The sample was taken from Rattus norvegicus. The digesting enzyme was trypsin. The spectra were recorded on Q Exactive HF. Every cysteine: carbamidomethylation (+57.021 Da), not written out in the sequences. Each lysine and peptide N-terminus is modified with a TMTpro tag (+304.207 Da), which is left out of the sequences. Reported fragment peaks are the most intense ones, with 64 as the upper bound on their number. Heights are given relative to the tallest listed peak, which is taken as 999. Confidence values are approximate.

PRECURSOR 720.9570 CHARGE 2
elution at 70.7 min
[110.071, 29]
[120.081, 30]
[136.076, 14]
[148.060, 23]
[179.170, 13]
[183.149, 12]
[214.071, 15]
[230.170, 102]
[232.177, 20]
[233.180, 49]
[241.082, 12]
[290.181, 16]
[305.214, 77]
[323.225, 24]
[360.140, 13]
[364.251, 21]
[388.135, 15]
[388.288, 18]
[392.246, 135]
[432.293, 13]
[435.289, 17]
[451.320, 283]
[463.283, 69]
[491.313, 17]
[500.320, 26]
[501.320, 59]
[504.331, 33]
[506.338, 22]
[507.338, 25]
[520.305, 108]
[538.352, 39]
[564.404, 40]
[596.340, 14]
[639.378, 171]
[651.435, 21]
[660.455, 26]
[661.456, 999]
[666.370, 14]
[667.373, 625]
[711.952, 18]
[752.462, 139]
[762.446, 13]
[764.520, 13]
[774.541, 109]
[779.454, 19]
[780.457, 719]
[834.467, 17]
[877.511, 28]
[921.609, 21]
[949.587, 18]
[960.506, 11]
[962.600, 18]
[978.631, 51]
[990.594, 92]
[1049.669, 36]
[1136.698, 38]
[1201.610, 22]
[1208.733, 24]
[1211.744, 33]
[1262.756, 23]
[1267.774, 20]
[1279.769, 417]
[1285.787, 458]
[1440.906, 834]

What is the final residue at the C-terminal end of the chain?
The residue is lysine (K).

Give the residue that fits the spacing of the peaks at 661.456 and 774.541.
The gap equals 113.085 and corresponds to leucine or isoleucine (L/I), which has a residue mass of 113.084.

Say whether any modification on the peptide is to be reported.
The answer is no.

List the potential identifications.
SAGFIPIK
Assignment confidence: high, 99%
Runners-up: none close

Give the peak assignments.
120.081 (imm F); 305.214 (whole tag); 364.251 (a1); 392.246 (b1); 435.289 (a2); 451.320 (y1); 463.283 (b2); 520.305 (b3); 564.404 (y2); 639.378 (a4); 661.456 (y3); 667.373 (b4); 711.952 (prec-H2O(2+)); 752.462 (a5); 762.446 (b5-H2O); 774.541 (y4); 780.457 (b5); 877.511 (b6); 921.609 (y5); 962.600 (a7); 978.631 (y6); 990.594 (b7); 1049.669 (y7); 1440.906 (prec)

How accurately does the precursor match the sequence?
With a calculated m/z of 720.9571, the error comes to -0.2 ppm.